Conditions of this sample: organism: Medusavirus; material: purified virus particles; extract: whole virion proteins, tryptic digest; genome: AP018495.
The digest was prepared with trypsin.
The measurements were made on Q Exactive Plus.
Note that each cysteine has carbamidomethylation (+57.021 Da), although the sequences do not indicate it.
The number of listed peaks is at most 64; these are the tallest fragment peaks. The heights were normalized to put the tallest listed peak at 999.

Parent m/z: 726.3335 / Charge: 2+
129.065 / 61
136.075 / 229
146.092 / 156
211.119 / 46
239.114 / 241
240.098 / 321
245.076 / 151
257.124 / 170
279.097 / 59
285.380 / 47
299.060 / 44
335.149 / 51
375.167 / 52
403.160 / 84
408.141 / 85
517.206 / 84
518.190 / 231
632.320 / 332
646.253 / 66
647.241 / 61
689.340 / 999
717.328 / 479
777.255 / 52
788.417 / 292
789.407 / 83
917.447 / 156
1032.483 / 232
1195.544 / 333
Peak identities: y2 +CR at 335.149, y5 +PSI at 632.320, y6 +G at 689.340, y7 +V at 788.417, y8 +E at 917.447, y9 +D at 1032.483, y10 +Y at 1195.544, b2 +QQ at 257.124, b2-H2O at 239.114, b2-NH3 at 240.098, b3-NH3 at 403.160, b4-H2O at 517.206, b4-NH3 at 518.190, b5-H2O at 646.253, b5-NH3 at 647.241, prec-H2O^2 at 717.328, internal DE at 245.076, internal YD at 279.097, internal YDE at 408.141, immonium Y at 136.075
Likeliest peptide: QQYDEVGPSICR, probability 99%
Molecular formula: C60H94N18O22S; Theoretical neutral mass: 1450.6511 Da; Explained intensity: 90%; Bond coverage: 7 of 11; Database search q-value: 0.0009; Order not fixed by the main ion series: P8-I10, C11-R12